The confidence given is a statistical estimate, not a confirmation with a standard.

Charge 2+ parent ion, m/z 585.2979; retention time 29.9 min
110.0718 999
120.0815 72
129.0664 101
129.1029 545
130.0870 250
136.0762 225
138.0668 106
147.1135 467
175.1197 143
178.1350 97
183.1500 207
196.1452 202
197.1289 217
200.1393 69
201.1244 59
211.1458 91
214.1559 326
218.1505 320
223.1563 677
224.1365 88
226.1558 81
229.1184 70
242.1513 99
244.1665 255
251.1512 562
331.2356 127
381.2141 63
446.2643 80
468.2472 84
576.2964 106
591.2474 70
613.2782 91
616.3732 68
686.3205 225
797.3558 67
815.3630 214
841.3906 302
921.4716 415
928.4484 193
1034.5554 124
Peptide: QIIESMSYAK 0.99
Modifications: none
Elemental formula: C51H84N12O17S
Theoretical neutral mass: 1168.5798 Da
Error: +1.2 ppm
Backbone bonds with an ion: 7 of 9
Order taken from the database: Q1-I2, S5-M6
Labelled peaks: 147.11 y1; 218.15 y2; 381.21 y3; 468.25 y4; 686.32 y6; 815.36 y7; 928.45 y8; 242.15 b2; 129.10 y1-H2O; 130.09 y1-NH3; 200.14 y2-H2O; 201.12 y2-NH3; 797.36 y7-H2O; 214.16 a2; 576.30 precursor-H2O^2; 136.08 imm Y

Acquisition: Digest: trypsin. Precursor fragmentation: HCD.